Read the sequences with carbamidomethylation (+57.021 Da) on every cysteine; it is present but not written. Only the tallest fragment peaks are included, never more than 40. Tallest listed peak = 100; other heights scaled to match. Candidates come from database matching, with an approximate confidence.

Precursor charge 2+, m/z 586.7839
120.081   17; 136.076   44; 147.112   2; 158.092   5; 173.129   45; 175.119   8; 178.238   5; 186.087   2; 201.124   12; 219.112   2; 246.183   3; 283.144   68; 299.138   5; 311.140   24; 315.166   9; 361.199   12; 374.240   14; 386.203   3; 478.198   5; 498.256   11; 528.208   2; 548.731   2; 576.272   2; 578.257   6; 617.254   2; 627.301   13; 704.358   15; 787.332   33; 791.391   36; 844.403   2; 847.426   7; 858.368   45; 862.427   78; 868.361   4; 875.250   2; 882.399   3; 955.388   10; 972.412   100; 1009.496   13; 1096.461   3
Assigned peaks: 147.112 [y1 +K], 246.183 [y2 +V], 374.240 [y4 +GA], 704.358 [y8], 791.391 [y9 +S], 862.427 [y10 +A], 1009.496 [y11 +F], 311.140 [b2 +YF], 315.166 [y7-18^2], 283.144 [a2], 219.112 [int FA], 120.081 [imm. F], 136.076 [imm. Y]
Possible peptides:
1) YFASGSADGAVK (confidence 0.99)
Elemental formula: C52H77N13O18
Theoretical neutral mass: 1171.5510 Da
Mass error: +2.0 ppm
Backbone bonds with an ion: 7 of 11
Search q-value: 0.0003
Protein's organism: Trichoplusia ni
Measured neutral mass: 1171.553 Da
Residues whose order the peaks leave open: G5-D8, G9-A10

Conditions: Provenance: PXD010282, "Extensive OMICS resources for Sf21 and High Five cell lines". Organisms in this study: Spodoptera frugiperda and Trichoplusia ni. The sample: strain: High Five; material: cells; extract: tryptic peptides, high pH reversed-phase prefractionated; method: MaxQuant Andromeda peak list, HCD FTMS. The enzyme used for digestion was trypsin. The peak lists were processed by MaxQuant, which moves fragments of known charge to their 1+ m/z.